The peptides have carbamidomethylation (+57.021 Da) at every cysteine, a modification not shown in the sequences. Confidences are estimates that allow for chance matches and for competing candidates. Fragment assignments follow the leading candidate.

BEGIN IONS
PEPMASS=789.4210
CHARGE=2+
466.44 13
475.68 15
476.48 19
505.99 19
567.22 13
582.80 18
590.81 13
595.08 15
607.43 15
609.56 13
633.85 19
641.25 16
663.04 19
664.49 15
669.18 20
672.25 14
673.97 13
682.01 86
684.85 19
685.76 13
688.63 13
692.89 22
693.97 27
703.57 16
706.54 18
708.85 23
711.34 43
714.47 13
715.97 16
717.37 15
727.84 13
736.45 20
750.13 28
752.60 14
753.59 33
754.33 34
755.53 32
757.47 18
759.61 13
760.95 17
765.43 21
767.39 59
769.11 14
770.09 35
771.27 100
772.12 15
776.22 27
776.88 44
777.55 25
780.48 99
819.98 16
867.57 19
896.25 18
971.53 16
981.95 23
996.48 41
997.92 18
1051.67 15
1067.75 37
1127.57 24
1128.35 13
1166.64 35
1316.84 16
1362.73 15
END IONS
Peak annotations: y5 607.43, y12(2+) 682.01, b7 711.34, y6 754.33, prec-H2O(2+) 780.48, y7 867.57, b9 971.53, y8 996.48, y10 1166.64, y12 1362.73
Likeliest peptide: TNPVVAEIFTLMSR 0.99
Elemental formula: C70H116N18O21S | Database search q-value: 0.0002 | Stretches of unproven order: T1-N2, P3-V4, V5-A6, T10-R14

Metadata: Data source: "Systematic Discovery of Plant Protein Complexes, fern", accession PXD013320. Taxonomy: Ceratopteris richardii. Protease: trypsin. The instrument was Orbitrap Fusion. Fragment masses are of low resolution, good to about 0.5 m/z.